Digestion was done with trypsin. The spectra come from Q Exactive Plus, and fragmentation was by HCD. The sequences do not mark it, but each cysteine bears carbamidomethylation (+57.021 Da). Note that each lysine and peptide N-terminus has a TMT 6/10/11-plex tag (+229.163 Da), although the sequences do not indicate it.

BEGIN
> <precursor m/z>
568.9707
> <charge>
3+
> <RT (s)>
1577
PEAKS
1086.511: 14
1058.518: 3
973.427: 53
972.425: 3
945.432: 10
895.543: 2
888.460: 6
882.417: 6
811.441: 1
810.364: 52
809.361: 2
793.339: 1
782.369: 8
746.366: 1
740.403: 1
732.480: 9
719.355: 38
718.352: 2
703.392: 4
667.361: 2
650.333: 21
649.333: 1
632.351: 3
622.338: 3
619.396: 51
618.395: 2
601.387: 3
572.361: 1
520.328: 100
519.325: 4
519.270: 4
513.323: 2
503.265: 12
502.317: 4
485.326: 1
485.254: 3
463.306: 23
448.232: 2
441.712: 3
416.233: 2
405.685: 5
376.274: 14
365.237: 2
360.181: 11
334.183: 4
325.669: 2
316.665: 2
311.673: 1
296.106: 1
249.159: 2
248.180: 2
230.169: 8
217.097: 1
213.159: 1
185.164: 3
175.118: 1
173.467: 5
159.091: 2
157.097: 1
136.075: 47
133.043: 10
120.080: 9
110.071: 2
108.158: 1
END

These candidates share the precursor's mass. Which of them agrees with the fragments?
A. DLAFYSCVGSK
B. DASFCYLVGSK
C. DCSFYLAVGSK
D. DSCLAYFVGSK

B, that is, DASFCYLVGSK.

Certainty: almost certain, 99%
What each peak is: 120.080: imm F; 133.043: imm C(cam); 136.075: imm Y; 157.097: int(VG); 185.164: int(LV-CO); 213.159: int(LV); 230.169: tag ion; 376.274: y(1)+; 416.233: b(2)+; 463.306: y(2)+; 485.254: b(3)-H2O+; 502.317: y(3)-H2O+; 503.265: b(3)+; 520.328: y(3)+; 601.387: y(4)-H2O+; 619.396: y(4)+; 622.338: a(4)+; 650.333: b(4)+; 732.480: y(5)+; 782.369: a(5)+; 810.364: b(5)+; 895.543: y(6)+; 945.432: a(6)+; 973.427: b(6)+; 1058.518: a(7)+; 1086.511: b(7)+